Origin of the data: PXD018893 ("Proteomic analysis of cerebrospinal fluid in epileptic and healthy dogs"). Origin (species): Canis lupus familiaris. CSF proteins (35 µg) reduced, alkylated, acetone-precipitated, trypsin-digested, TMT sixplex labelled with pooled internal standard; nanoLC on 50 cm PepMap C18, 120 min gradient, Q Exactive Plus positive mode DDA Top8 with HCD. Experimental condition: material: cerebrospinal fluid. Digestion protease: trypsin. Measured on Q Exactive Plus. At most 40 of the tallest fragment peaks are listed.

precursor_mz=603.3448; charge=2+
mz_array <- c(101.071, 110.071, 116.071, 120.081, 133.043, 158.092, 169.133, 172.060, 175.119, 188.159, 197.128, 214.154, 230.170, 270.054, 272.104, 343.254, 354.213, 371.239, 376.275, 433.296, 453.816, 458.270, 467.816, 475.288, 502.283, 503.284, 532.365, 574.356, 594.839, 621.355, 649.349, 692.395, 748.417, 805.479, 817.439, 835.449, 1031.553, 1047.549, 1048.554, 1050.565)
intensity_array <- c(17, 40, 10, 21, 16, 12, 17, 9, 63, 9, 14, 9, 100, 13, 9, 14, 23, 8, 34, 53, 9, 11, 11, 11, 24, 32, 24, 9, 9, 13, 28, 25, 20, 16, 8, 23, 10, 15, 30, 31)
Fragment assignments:
| m/z | ion |
|---|---|
| 175.119 | y1 +R |
| 371.239 | y3 +PV |
| 458.270 | y4 +S |
| 502.283 | b3 +(tmt)-GTN |
| 649.349 | b4 +F |
| 748.417 | b5 +V |
| 835.449 | b6 +S |
| 158.092 | y1-NH3 |
| 354.213 | y3-NH3 |
| 817.439 | b6-H2O |
| 621.355 | a4 |
| 120.081 | immonium F |
| 230.170 | tag ion |
Best hit: (tmt)-GTNFVSPVR
ID confidence: 0.99
Also possible: nothing close
Modifications: a TMT 6/10/11-plex tag on the N-terminus
Molecular formula: C51[13C]4H89N14[15N]O15
Theoretical neutral mass: 1204.6767 Da